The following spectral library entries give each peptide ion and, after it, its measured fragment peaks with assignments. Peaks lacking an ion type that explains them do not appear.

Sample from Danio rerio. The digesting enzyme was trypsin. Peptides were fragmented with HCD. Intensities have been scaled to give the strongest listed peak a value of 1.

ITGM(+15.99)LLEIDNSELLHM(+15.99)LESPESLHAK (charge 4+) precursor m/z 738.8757
[205.065]=0.393 = GM(+15.99) internal
[209.104]=0.215 = HA internal
[215.140]=0.690 = b2
[218.151]=0.257 = y2
[243.134]=0.396 = LE internal
[254.151]=0.240 = b3-H2O
[306.113]=0.399 = TGM(+15.99) internal
[318.149]=0.320 = GM(+15.99)L internal
[355.210]=0.574 = y3
[391.216]=0.725 = y7++
[419.197]=0.916 = b4
[468.287]=0.264 = b5-CH4SO
[504.287]=0.433 = a5
[532.282]=0.907 = b5
[555.327]=0.413 = y5
[645.369]=0.276 = b6
[684.370]=0.321 = y6
[697.842]=0.261 = y12++
[698.342]=0.427 = y12++ 13C
[710.410]=0.228 = b7-CH4SO
[756.401]=0.201 = b7-H2O
[774.410]=0.597 = b7
[781.423]=1.000 = y7
[868.455]=0.686 = y8
[918.964]=0.210 = y16++
[919.466]=0.295 = y16++ 13C
[975.987]=0.208 = y17++
[976.489]=0.307 = y17++ 13C
[997.498]=0.317 = y9
[1033.501]=0.404 = y18++
[1110.582]=0.388 = y10
[1257.622]=0.281 = y11
[1394.670]=0.203 = y12
How sure: very high, 99%